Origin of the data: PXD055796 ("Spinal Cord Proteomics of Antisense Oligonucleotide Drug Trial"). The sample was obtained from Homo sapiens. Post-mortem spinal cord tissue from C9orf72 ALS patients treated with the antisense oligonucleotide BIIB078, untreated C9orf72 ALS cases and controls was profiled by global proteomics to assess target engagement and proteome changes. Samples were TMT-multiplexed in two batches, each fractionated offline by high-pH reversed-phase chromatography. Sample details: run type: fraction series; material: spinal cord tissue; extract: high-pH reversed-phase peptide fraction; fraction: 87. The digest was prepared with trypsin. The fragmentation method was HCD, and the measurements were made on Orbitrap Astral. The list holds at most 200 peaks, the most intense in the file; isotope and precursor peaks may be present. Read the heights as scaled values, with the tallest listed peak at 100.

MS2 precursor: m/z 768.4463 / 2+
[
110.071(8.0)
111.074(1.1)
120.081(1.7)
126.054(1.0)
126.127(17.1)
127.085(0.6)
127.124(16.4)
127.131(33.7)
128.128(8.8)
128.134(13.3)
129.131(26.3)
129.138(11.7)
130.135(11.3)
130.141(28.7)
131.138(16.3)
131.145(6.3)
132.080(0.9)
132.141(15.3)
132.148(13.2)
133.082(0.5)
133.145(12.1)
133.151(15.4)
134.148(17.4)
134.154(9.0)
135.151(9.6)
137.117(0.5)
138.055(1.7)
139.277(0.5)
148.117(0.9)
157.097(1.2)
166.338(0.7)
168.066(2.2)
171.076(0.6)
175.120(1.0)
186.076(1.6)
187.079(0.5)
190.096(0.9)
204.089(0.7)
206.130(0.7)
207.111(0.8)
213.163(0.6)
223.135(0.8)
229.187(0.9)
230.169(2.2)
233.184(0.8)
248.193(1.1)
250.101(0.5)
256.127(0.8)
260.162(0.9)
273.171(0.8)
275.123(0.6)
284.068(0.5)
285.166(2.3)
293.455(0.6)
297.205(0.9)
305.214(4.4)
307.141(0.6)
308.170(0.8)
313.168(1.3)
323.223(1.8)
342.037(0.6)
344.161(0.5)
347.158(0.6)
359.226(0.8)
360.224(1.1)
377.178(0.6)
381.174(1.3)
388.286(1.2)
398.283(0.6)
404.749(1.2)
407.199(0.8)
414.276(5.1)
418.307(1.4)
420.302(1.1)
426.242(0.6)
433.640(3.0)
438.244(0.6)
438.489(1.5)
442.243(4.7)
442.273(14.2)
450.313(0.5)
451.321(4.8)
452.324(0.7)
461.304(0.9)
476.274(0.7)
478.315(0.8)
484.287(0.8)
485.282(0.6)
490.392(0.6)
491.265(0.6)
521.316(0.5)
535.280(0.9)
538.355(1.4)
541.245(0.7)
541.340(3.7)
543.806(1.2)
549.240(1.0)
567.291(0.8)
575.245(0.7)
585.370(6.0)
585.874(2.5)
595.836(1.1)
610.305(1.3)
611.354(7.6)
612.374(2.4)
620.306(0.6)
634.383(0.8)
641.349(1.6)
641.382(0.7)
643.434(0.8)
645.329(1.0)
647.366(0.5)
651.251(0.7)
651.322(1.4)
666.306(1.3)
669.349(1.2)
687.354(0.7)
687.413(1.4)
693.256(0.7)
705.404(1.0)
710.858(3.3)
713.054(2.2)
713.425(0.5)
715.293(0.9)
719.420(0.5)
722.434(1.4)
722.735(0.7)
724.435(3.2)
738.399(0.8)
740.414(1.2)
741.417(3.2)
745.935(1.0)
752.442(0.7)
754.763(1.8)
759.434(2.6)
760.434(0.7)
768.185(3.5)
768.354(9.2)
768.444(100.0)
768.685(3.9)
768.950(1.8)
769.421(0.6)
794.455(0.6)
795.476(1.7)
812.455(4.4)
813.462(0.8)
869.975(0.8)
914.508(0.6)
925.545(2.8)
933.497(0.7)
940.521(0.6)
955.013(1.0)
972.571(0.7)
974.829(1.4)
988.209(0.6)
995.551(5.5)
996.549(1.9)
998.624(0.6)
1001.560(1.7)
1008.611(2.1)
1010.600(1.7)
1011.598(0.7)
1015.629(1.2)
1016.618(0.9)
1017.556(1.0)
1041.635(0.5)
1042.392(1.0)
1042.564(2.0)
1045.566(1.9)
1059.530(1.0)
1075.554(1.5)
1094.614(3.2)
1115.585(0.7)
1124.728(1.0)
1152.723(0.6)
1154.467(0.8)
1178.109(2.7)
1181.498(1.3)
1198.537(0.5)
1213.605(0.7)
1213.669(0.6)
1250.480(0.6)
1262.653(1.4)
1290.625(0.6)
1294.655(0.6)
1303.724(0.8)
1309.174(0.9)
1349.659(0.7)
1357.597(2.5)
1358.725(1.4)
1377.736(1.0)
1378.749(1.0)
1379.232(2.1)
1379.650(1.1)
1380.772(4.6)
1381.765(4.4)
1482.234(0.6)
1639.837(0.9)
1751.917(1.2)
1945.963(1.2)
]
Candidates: {"(+304.21)-HVAEAIC(+57.02)K(+304.21)": "high"}
Mods: a TMTpro tag on the N-terminus, carbamidomethylation on C7 and a TMTpro tag on K8; Precursor error: -0.4 ppm; Matched intensity: 71%; Bonds covered: 7 of 7; Organism: Homo sapiens; Precursor neutral mass: 1534.878 Da; Stretches of unproven order: none
Assigned peaks: {"768.444": "prec²⁺", "127.131": "reporter ion", "130.141": "reporter ion", "129.131": "reporter ion", "134.148": "reporter ion", "126.127": "reporter ion", "127.124": "reporter ion", "131.138": "reporter ion", "133.151": "reporter ion", "132.141": "reporter ion", "442.273": "b(1)", "128.134": "reporter ion", "132.148": "reporter ion", "133.145": "reporter ion", "129.138": "reporter ion", "130.135": "reporter ion", "135.151": "reporter ion", "134.154": "reporter ion", "128.128": "reporter ion", "110.071": "imm H", "611.354": "y(2)", "131.145": "reporter ion", "995.551": "y(6)", "414.276": "a(1)", "451.321": "y(1)", "812.455": "b(5)", "305.214": "whole tag", "541.340": "b(2)", "724.435": "y(3)", "741.417": "b(4)", "1094.614": "y(7)", "925.545": "b(6)", "759.434": "prec-H2O²⁺", "612.374": "b(3)", "996.549": "y(6) iso1", "768.950": "prec²⁺ iso1", "795.476": "y(4)", "111.074": "imm H iso1", "813.462": "b(5) iso1", "452.324": "y(1) iso1", "794.455": "b(5)-H2O", "713.425": "a(4)"}